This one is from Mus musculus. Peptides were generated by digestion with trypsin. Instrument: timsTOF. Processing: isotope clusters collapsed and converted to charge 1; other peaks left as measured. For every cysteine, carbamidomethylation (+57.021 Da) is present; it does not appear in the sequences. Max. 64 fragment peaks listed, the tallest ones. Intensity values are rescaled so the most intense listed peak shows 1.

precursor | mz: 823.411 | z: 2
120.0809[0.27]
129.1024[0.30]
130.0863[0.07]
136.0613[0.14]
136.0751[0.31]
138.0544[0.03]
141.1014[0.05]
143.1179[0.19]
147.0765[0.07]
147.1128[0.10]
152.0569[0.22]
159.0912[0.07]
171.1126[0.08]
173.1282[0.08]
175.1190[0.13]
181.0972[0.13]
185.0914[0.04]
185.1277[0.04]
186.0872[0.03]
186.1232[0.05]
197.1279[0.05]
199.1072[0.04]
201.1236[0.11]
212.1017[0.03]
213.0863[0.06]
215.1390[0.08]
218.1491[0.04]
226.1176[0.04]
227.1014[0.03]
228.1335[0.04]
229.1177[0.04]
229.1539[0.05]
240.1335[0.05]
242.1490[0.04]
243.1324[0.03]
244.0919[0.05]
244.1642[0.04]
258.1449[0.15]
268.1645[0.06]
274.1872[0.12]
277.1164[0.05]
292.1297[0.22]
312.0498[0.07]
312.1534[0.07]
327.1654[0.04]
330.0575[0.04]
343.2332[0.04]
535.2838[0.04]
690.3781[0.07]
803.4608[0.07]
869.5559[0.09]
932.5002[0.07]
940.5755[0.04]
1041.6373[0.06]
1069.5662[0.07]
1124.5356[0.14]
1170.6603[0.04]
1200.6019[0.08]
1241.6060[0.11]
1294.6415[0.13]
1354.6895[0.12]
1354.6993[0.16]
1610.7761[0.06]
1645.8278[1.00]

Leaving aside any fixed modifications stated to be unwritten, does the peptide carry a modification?
No, nothing to report.

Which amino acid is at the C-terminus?
Arginine, symbol R.

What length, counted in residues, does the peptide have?
14 residues in total.

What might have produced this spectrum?
YQLGDHELSLSEVR 99%

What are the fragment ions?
{"prec": 1645.8278, "immonium Y": 136.0751, "b2": 292.1297, "y12": 1354.6993, "y1": 175.1190, "y2": 274.1872, "y11": 1241.6060, "y8": 932.5002, "y7": 803.4608, "y6": 690.3781, "y9": 1069.5662, "y9 2+": 535.2838}

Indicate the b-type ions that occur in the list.
b2.

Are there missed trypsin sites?
None.

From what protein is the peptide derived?
DnaJ homolog subfamily C member 3 (Dnajc3, Q91YW3), residues 233 to 246.